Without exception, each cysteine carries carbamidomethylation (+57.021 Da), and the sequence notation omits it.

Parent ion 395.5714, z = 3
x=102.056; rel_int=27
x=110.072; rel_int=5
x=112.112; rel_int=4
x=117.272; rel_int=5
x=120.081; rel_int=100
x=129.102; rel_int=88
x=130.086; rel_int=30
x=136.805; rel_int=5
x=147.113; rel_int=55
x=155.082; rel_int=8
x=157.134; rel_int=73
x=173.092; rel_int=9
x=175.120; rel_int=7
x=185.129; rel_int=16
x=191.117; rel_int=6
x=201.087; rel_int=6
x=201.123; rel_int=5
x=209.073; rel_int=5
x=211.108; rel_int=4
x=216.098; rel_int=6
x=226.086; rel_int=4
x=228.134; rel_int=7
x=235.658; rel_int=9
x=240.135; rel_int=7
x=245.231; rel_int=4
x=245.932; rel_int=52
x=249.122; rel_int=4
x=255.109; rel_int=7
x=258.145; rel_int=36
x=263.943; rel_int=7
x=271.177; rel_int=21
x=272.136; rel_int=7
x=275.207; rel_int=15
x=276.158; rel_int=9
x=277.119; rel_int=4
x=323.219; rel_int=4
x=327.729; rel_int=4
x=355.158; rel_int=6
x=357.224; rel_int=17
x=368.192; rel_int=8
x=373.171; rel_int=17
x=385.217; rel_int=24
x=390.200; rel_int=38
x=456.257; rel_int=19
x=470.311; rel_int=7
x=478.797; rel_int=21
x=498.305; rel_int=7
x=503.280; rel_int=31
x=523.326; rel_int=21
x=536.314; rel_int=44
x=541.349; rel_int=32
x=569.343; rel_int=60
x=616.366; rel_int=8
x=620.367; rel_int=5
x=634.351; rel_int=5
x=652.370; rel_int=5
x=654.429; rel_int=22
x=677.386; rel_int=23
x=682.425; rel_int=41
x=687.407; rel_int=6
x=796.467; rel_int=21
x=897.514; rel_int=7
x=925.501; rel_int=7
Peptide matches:
* IDRLALLNEK, probability 99%
Modifications: none; Mass error: -0.1 ppm; Intensity explained: 56%; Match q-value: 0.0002; Protein: Nuclear mitotic apparatus protein 1 (NUMA1, Q14980); Protein positions: 258-267; Protein's organism: Homo sapiens; Measured neutral mass: 1183.692 Da
Labelled peaks: 102.06 [E immonium]; 129.10 [y1-H2O]; 130.09 [y1-NH3]; 147.11 [y1]; 201.12 [a2]; 211.11 [b2-H2O]; 258.15 [y2-H2O]; 276.16 [y2]; 357.22 [a3]; 368.19 [b3-NH3]; 373.17 [y3-NH3]; 385.22 [b3]; 390.20 [y3]; 456.26 [internal-DRLA]; 470.31 [a4]; 478.80 [y8^2]; 498.31 [b4]; 503.28 [y4]; 536.31 [y9^2]; 541.35 [a5]; 569.34 [b5]; 616.37 [y5]; 654.43 [a6]; 682.43 [b6]; 687.41 [y6]

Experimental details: This sample is of Homo sapiens origin. Conditions of this sample: run type: fraction series; material: kidney cortex biopsy, pooled; fraction: gel slice 04. The peptides result from digestion with trypsin. Instrument = Q Exactive HF.